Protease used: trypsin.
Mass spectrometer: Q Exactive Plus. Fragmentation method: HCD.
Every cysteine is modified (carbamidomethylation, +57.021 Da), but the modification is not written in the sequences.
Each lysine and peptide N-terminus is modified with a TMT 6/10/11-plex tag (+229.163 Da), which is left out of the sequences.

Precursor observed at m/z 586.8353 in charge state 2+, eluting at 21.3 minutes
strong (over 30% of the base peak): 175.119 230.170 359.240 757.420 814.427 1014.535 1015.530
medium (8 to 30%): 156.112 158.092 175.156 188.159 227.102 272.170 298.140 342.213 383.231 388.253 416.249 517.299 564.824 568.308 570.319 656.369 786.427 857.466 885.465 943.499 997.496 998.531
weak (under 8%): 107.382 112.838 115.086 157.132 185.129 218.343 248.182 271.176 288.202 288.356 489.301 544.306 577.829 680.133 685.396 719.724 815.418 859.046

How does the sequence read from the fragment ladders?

Taking the precursor at m/z 586.8353 with its charge of 2+, we get a neutral mass of 1171.656 Da.

y series read C-terminus first; origin at water plus a proton (19.018):
y1 175.119: +156.101 = R
y2 288.202: +113.083 = L/I
y3 359.240: +71.038 = A
y? 656.369: +297.129 = unidentified residues
y? 757.420: +101.051 = T
Between the last y ion and the whole peptide (MH+): 415.24 = W with the terminal +229.16

b series read N-terminus first; origin at a proton (1.007):
b1 416.249: +415.242 = W with the terminal +229.16
b2 517.299: +101.050 = T
b? 814.427: +297.128 = unidentified residues
b? 885.465: +71.038 = A
MH+ less water exceeds the last b ion by 269.19, corresponding to a gap consistent with L/I + R

The steps fix WT[gap 297.128]ALR, where a mass stands for residues that they leave open. I and L are not distinguished.

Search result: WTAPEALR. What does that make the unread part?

Gap 297.128 -> APE (297.132)
Calculated mass 1171.655 Da; observed 1171.656 Da.

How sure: 0.90
Other possibilities: WTAPEAIR (prob. 0.10)
Annotation for the leading candidate: 157.132 internal AL-CO; 158.092 y1-NH3; 175.119 y1; 185.129 internal AL; 227.102 internal PE; 230.170 cleaved tag; 271.176 y2-NH3; 288.202 y2; 298.140 internal APE; 342.213 y3-NH3; 359.240 y3; 388.253 a1; 416.249 b1; 489.301 a2; 517.299 b2; 568.308 y5-NH3; 570.319 b3-H2O; 577.829 precursor-H2O^2; 656.369 y6; 757.420 y7; 814.427 b5; 857.466 a6; 885.465 b6